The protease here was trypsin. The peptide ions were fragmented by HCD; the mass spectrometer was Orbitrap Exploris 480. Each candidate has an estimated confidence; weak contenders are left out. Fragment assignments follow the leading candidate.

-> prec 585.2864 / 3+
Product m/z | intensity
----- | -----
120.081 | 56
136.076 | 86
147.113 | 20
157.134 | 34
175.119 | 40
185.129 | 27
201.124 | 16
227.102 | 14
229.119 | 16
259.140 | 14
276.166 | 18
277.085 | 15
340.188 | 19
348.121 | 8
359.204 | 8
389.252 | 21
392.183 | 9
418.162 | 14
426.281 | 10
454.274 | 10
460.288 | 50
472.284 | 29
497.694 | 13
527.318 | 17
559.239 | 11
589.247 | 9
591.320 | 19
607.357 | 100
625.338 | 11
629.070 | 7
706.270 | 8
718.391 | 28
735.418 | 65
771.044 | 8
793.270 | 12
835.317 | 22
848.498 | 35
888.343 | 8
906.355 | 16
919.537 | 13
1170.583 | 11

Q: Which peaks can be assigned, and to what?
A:
y1: 175.119
y2: 276.166
y3: 389.252
y4: 460.288
y5: 607.357
y6: 735.418
y7: 848.498
y8: 919.537
b2: 229.119
b5: 559.239
b6: 706.270
b7: 835.317
b8: 906.355
y2-NH3: 259.140
y6-NH3: 718.391
y6-H2O²⁺: 359.204
b8-H2O: 888.343
a2: 201.124
int. AL-CO: 157.134
int. AL: 185.129
int. M[Oxidation]E: 277.085
int. M[Oxidation]EA: 348.121
Imm-F: 120.081

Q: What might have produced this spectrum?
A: LDDSQM[Oxidation]EALQFALTR, very strong

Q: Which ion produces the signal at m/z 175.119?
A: The peak at m/z 175.119 belongs to y1, i.e. the last residue (R), charge 1+.